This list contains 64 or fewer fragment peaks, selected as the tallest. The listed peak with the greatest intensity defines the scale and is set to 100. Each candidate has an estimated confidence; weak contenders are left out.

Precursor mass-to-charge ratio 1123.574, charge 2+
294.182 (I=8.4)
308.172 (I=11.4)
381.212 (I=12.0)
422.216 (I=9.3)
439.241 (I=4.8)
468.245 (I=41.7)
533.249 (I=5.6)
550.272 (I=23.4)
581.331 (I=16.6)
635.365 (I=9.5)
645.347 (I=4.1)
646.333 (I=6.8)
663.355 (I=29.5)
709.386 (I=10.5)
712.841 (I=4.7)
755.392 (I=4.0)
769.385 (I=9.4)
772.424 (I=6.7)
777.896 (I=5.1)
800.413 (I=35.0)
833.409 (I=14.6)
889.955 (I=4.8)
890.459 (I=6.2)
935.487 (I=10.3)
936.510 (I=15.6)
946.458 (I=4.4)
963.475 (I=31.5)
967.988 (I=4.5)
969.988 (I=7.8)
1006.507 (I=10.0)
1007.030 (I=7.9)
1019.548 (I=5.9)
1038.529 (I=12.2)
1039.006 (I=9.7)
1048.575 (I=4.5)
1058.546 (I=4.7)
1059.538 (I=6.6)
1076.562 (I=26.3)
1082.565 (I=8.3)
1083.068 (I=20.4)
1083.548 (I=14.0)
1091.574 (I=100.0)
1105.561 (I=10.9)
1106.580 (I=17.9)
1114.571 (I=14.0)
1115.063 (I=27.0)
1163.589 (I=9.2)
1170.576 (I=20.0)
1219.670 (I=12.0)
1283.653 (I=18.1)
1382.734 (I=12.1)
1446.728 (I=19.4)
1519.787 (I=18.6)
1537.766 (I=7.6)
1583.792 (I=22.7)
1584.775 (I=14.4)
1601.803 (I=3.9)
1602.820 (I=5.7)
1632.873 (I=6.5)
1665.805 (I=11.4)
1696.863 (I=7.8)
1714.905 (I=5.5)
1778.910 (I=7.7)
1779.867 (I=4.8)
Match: LGHNQLHYLSM[Oxidation]GGLQISSFK (99%)
Molecular formula: C100H156N28O29S
Monoisotopic mass: 2245.1314 Da
Share of listed intensity explained: 87%
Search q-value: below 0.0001
Protein: Galectin-2 (Lgals2, Q9CQW5)
Protein's organism: Mus musculus
Precursor neutral mass: 2245.133 Da
Order not shown by the fragments: L1-G2, F19-K20
What each peak is: 294.182 y2, 308.172 b3, 381.212 y3, 422.216 b4, 468.245 y4, 533.249 b5-NH3, 550.272 b5, 581.331 y5, 635.365 a6, 645.347 b6-H2O, 646.333 b6-NH3, 663.355 b6, 709.386 y6, 712.841 b13++, 769.385 b14++, 772.424 a7, 800.413 b7, 833.409 b15++, 889.955 b16++, 890.459 b16++ 13C, 935.487 a8, 936.510 y9, 946.458 b8-NH3, 963.475 b8, 967.988 b18-H2O++, 969.988 y17++, 1019.548 y10-CH4SO, 1038.529 y18++, 1058.546 b9-H2O, 1059.538 b9-NH3, 1076.562 b9, 1083.548 y10, 1091.574 p-CH4SO++, 1106.580 y11-CH4SO, 1114.571 p-H2O++, 1115.063 p-NH3++, 1163.589 b10, 1170.576 y11, 1219.670 y12-CH4SO, 1283.653 y12, 1382.734 y13-CH4SO, 1446.728 y13, 1519.787 y14-CH4SO, 1537.766 b14, 1583.792 y14, 1632.873 y15-CH4SO, 1665.805 b15, 1696.863 y15, 1714.905 b16-CH4SO, 1778.910 b16

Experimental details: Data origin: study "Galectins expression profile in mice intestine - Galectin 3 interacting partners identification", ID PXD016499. Source species: Mus musculus. Conditions of this sample: strain: C57BL/6; material: jejunum enterocytes. Cleaved with trypsin. Ion dissociation was performed by HCD.